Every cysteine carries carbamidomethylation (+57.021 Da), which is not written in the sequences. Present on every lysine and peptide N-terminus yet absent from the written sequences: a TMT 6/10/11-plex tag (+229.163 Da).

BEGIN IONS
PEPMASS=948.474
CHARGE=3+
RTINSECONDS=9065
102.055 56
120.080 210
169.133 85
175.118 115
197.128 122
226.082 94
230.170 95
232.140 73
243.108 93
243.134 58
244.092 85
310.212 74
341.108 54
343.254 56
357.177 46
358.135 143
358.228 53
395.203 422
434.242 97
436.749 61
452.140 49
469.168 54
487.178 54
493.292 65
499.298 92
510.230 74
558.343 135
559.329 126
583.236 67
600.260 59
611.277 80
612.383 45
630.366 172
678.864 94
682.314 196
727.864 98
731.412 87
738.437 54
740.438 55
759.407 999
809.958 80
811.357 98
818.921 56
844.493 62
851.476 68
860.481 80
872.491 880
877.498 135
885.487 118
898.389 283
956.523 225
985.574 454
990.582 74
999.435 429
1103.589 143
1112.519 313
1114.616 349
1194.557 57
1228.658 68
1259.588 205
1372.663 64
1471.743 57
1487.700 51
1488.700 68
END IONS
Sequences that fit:
1. LSEAEILENQDLFLTSEATDYGR, probability 99%
Formula: C121[13C]4H196N29[15N]O45 | Monoisotopic mass: 2842.4075 Da | Bonds covered: 21 of 22 | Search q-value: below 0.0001 | From protein: EF-hand domain-containing protein (RCN2, A0ABI7YAS5) | Protein positions: 283-305 | Organism: Felis catus | Order not shown by the fragments: S2-E3
Fragment assignments: 102.055 -> E immonium | 120.080 -> F immonium | 175.118 -> y1 | 226.082 -> internal-EN-18 | 230.170 -> intact tag | 232.140 -> y2 | 243.108 -> internal-NQ | 243.134 -> internal-EI | 244.092 -> internal-EN | 343.254 -> b1 | 357.177 -> internal-LEN | 358.135 -> internal-NQD | 395.203 -> y3 | 487.178 -> internal-ENQD | 510.230 -> y4 | 559.329 -> b3 | 611.277 -> y5 | 630.366 -> b4 | 682.314 -> y6 | 731.412 -> a5 | 759.407 -> b5 | 811.357 -> y7 | 844.493 -> a6 | 872.491 -> b6 | 898.389 -> y8 | 985.574 -> b7 | 999.435 -> y9 | 1112.519 -> y10 | 1114.616 -> b8 | 1228.658 -> b9 | 1259.588 -> y11 | 1372.663 -> y12 | 1471.743 -> b11 | 1487.700 -> y13 | 1488.700 -> y13 M+1

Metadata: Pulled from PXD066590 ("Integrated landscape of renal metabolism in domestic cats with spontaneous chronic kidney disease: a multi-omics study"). The sample was sourced from Felis catus. Conditions of this sample: material: kidney cortex. Protease: trypsin. The mass spectrometer was Orbitrap Fusion Lumos.